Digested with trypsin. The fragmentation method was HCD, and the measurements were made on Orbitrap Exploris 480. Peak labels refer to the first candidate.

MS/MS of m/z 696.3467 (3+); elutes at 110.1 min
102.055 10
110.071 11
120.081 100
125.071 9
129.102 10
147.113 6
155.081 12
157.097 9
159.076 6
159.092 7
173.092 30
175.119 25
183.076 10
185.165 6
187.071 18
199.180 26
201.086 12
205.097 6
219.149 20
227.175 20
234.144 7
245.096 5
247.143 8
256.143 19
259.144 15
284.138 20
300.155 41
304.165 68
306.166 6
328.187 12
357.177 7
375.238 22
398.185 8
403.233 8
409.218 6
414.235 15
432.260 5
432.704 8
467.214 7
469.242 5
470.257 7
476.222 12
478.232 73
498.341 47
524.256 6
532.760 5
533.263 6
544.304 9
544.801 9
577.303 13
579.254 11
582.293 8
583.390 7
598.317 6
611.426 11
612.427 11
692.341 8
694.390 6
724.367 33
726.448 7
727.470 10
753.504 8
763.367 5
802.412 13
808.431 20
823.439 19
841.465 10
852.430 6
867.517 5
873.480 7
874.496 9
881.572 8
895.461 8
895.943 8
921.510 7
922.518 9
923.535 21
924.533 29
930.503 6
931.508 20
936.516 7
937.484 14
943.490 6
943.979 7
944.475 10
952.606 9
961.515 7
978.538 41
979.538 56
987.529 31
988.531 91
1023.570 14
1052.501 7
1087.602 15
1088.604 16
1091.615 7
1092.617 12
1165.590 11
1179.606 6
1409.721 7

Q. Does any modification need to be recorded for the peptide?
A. Yes. Mods: oxidation on M16.

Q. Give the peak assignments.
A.
a1	102.055
immonium H	110.071
immonium F	120.081
y1-H2O	129.102
y1	147.113
immonium W	159.092
a2	173.092
b2-H2O	183.076
b2	201.086
y2	234.144
internal-PWN	398.185
y4-CH4SO	414.235
y4	478.232
y5	577.303
y6	724.367
y14++	802.412
y7	823.439
y15++	895.461
y8	936.516
y16++	943.979
y16++ isotope	944.475
y9	1023.570

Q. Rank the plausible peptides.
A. {"EAPWNTLDHSLVFVPM(+15.99)SK": "confident"}
Likely co-fragmented peptide: VGFVGGM(+15.99)DIPLIR [z=2] - b2 157.097, y1 175.119, b3 304.165, b4 403.233, y4 498.341, y5 611.426, y6 726.448, y8 930.503, y9 987.529